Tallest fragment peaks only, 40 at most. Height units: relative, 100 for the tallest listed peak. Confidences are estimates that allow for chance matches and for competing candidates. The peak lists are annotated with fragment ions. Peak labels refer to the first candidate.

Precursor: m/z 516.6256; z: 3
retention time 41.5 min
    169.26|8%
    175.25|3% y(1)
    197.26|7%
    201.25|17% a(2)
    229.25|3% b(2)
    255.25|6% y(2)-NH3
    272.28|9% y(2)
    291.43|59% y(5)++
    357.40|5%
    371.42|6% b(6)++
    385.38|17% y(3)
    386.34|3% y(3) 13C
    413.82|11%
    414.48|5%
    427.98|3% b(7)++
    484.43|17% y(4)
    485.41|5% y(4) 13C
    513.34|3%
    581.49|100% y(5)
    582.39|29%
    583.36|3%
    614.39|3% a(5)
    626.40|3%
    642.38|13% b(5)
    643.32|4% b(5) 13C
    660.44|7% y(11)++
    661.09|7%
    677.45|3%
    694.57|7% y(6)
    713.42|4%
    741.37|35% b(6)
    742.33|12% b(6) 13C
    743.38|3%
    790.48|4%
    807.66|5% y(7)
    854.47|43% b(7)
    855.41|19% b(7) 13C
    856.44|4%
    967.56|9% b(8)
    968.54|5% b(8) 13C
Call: DIM[Oxidation]EHVIIPVIPR, probability 99%
PTMs: oxidation on M3
Explained intensity: 81%
Cleavages seen: 9 of 12
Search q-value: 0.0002
From protein: S-adenosylmethionine synthase (metK, B8I4C1)
Observed mass: 1546.855 Da
Order not fixed by the main ion series: D1-I2, M3-H5

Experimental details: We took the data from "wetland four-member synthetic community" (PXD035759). Experimental condition: organism: Ruminiclostridium cellulolyticum + Desulfovibrio vulgaris + Methanospirillum hungatei + Methanosaeta concilii; strain: H10 + Hildenborough + JF-1 + GP6; material: cells (quad-culture cell pellet); medium: modified VM medium with 10 g/L cellulose. Digested with trypsin. Mass spectrometer LTQ Orbitrap Elite, fragmentation HCD. Low-resolution MS/MS; allow 0.5 m/z on fragment masses.